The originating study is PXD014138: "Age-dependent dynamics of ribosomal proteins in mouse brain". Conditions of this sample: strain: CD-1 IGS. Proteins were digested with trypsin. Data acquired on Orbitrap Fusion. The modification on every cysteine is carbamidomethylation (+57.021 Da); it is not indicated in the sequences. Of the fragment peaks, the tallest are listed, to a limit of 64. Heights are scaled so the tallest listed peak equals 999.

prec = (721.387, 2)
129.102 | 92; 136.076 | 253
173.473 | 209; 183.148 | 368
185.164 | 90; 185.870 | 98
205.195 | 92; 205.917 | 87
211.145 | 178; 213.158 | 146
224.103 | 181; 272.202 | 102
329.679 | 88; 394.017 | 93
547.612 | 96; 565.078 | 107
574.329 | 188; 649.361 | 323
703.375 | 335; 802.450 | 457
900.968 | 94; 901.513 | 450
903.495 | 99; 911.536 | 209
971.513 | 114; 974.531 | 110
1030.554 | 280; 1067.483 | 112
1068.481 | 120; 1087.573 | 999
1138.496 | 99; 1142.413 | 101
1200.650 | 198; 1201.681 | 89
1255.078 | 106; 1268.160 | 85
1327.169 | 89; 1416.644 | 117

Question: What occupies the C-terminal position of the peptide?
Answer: The residue is arginine (R).

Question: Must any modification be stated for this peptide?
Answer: No, there is none to report.

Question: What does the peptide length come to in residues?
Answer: The peptide has 14 residues.

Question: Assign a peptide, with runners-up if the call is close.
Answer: GSPLGEVVEQGLTR - secure, 99%

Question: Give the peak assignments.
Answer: 183.148 [internal-PL-CO]; 211.145 [internal-PL]; 224.103 [b3-H2O]; 574.329 [y5]; 649.361 [y12 2+]; 703.375 [y6]; 802.450 [y7]; 901.513 [y8]; 1030.554 [y9]; 1087.573 [y10]; 1200.650 [y11]

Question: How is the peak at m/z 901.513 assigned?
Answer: You are looking at y8 at m/z 901.513, which corresponds to the last 8 residues (VVEQGLTR), charge 1+.

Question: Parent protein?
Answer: Small ribosomal subunit protein mS29 (Dap3, Q9ER88), residues 212 to 225.

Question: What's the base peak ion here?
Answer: m/z 1087.573 corresponds to y10, i.e. the last 10 residues (GEVVEQGLTR), charge 1+.